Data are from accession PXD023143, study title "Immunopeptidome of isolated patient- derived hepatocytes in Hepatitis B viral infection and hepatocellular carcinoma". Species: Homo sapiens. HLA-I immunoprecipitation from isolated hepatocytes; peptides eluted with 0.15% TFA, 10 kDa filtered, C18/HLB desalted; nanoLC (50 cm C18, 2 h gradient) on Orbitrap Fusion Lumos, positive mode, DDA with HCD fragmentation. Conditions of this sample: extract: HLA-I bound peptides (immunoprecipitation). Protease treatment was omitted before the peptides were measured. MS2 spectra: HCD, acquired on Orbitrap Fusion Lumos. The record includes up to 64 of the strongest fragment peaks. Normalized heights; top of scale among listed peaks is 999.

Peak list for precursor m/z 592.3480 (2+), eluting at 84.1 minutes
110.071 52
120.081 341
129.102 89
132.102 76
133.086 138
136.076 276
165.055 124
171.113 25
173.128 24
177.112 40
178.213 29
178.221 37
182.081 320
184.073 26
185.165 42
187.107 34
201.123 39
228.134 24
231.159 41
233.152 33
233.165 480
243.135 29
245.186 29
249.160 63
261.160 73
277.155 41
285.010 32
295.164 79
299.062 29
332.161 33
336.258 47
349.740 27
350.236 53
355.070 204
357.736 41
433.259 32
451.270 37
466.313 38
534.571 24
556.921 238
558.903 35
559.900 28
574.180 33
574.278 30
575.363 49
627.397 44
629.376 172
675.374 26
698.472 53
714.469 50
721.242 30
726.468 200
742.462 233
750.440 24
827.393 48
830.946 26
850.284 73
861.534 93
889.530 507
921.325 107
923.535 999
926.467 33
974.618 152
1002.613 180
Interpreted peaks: 182.08 y1 +Y | 295.16 y2 +L | 923.54 y7 | 261.16 b2 +FI | 627.40 b5 +PRL | 726.47 b6 +V | 889.53 b7 +Y | 1002.61 b8 +L | 277.16 y2-H2O | 233.17 a2 | 698.47 a6 | 861.53 a7 | 974.62 a8 | 466.31 int(PRLV) | 629.38 int(PRLVY) | 742.46 int(PRLVYL) | 120.08 imm(F) | 136.08 imm(Y)
Match: FIPRLVYLY
Assignment confidence: confident
Lower-ranked matches: none in contention
PTMs: none
Calculated mass: 1182.6801 Da
Precursor error: +1.1 ppm
Matched intensity: 64%
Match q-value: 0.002
Species: Homo sapiens